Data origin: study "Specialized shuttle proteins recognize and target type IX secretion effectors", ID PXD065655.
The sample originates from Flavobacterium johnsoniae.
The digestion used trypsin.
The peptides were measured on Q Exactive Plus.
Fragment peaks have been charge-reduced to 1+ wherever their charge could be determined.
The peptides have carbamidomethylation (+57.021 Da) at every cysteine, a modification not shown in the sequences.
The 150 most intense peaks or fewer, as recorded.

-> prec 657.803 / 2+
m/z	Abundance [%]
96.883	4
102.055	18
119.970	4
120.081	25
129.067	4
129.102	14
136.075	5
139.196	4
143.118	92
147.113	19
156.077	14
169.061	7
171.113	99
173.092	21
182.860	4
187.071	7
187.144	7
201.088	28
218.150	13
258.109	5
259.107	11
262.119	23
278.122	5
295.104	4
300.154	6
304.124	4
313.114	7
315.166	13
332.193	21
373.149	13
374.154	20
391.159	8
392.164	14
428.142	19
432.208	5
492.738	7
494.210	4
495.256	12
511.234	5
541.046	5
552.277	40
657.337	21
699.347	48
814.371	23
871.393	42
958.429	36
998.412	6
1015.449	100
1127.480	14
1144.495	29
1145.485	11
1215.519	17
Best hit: VAEGSGDFGYNAK (99%)
Molecular formula: C57H83N15O21
Calculated mass: 1313.5888 Da
Explained intensity: 76%
Backbone bonds with an ion: 12 of 12
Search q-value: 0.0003
Source protein: Chaperonin GroEL (groEL, A5FIV1)
Species: Flavobacterium johnsoniae
Measured neutral mass: 1313.591 Da
Assignments:
- y1, 147.113
- y2, 218.150
- y3, 332.193
- y4, 495.256
- y5, 552.277
- y6, 699.347
- y7, 814.371
- y8, 871.393
- y9, 958.429
- y10, 1015.449
- y11, 1144.495
- y12, 1215.519
- b2, 171.113
- b3, 300.154
- y1-18, 129.102
- y3-17, 315.166
- y10-17, 998.412
- a2, 143.118
- int. EG-18, 169.061
- int. AE-28, 173.092
- int. EG, 187.071
- int. AE, 201.088
- int. AEG, 258.109
- E immonium, 102.055
- F immonium, 120.081
- Y immonium, 136.075